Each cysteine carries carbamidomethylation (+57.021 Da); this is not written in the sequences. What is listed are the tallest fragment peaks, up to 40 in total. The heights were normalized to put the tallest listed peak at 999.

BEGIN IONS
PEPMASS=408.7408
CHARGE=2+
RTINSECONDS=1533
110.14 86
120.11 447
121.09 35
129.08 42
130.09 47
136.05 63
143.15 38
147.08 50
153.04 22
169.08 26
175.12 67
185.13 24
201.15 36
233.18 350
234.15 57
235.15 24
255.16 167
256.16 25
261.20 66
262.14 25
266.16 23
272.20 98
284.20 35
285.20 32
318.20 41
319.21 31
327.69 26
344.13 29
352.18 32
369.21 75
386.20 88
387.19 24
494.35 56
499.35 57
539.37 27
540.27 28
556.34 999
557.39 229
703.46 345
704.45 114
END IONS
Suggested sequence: LFGINPR
Reliability: confident
Other possibilities: none in contention
Modifications: none | Monoisotopic mass: 815.4654 Da | Error: +2.0 ppm | Cleavages seen: 6 of 6 | From protein: Carbamoyltransferase (Nmar_0127, A9A1Q6) | Protein's organism: Nitrosopumilus maritimus | Measured neutral mass: 815.467 Da | Stretches of unproven order: none
Fragment assignments: y1 +R at 175.12, y2 +P at 272.20, y3 +N at 386.20, y4 +I at 499.35, y5 +G at 556.34, y6 +F at 703.46, y6^2 at 352.18, b2 +LF at 261.20, b3 +G at 318.20, y2-17 at 255.16, y3-17 at 369.21, y5-17 at 539.37, a2 at 233.18, immonium F at 120.11, y3 M+1 at 387.19, y5 M+1 at 557.39, y6 M+1 at 704.45

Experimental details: This one is from Nitrosopumilus maritimus SCM1. Sample details: strain: SCM1; material: whole cells; medium: trace metal clean medium with 1 mM ammonia. The digesting enzyme was trypsin. The mass spectrometer was Orbitrap Fusion. Fragment tolerance: 0.5 m/z.